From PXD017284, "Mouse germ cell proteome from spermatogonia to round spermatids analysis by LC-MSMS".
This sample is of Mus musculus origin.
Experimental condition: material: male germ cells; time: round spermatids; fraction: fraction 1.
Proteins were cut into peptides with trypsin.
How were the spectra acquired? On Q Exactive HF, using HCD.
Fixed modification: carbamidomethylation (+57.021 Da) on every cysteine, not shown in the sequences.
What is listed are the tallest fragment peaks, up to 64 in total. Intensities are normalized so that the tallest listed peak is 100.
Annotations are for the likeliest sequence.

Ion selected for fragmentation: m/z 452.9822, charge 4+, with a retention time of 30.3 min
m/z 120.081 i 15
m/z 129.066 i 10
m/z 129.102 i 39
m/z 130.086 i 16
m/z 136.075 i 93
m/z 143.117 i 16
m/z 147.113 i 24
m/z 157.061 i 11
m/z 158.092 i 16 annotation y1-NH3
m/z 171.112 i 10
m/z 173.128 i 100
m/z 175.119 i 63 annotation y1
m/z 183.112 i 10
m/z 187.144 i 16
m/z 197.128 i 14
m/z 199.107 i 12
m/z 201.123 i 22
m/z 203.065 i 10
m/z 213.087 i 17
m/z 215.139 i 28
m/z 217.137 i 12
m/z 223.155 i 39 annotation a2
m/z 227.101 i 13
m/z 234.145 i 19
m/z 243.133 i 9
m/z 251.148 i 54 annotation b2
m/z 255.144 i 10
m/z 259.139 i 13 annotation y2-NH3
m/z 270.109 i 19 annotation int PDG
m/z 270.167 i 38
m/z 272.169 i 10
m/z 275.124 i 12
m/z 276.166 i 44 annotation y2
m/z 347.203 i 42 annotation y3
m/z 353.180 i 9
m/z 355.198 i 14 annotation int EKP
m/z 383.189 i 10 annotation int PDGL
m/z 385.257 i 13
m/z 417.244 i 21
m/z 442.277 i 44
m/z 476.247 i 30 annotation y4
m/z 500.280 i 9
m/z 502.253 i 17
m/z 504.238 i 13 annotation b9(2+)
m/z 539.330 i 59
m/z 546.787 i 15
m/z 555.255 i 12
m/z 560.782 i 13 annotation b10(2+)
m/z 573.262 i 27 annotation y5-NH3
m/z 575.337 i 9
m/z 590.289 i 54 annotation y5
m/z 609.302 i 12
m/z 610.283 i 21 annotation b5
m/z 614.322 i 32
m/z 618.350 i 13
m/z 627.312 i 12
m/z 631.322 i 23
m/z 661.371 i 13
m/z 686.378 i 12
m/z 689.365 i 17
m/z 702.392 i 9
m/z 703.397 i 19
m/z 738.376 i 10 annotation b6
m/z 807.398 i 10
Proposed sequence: HLTEEKPDGLVNEATR (near certain, 99%)
PTMs: none
Monoisotopic mass: 1807.9064 Da
Backbone bonds with an ion: 10 of 15
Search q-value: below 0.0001
Protein's organism: Mus musculus
Neutral mass: 1807.900 Da
Stretches of unproven order: H1-L2, T3-E5, P7-G9